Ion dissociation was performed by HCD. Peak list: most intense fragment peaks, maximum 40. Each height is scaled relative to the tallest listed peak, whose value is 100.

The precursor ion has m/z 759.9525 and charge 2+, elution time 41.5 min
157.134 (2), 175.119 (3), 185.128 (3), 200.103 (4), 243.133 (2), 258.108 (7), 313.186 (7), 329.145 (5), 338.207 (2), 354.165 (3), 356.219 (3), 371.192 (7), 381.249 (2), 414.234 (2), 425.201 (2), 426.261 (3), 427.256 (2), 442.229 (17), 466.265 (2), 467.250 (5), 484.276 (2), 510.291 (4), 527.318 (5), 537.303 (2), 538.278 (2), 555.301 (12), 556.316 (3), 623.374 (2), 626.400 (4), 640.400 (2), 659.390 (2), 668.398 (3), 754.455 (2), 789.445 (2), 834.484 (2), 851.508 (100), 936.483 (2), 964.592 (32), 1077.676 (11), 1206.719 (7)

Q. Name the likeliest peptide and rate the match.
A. LAQEILPQAPIAVR
Certainty: near certain, 99%

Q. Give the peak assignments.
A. y8 (851.508); y9 (964.592); b4 (442.229); y10 (1077.676); internal-QE (258.108); y11 (1206.719); b3 (313.186); internal-QEI (371.192); internal-AQE (329.145); internal-AQ (200.103); y6 (626.400); b6 (668.398); b2 (185.128); y8++ (426.261); y1 (175.119); internal-EIL (356.219); a4 (414.234); internal-EI (243.133); internal-QEIL (484.276); y7 (754.455); y8-NH3 (834.484); b5-H2O (537.303); internal-EIL-H2O (338.207); b4-NH3 (425.201); a6 (640.400); a2 (157.134); internal-PIAV (381.249)

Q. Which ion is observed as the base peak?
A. m/z 851.508 corresponds to y8, i.e. the last 8 residues (PQAPIAVR), charge 1+.

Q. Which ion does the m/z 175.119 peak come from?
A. The peak at m/z 175.119 belongs to y1, i.e. the last residue (R), charge 1+.

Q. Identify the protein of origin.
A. Enoyl-CoA hydratase domain-containing protein 2, mitochondrial (ECHDC2, Q86YB7), residues 227 to 240.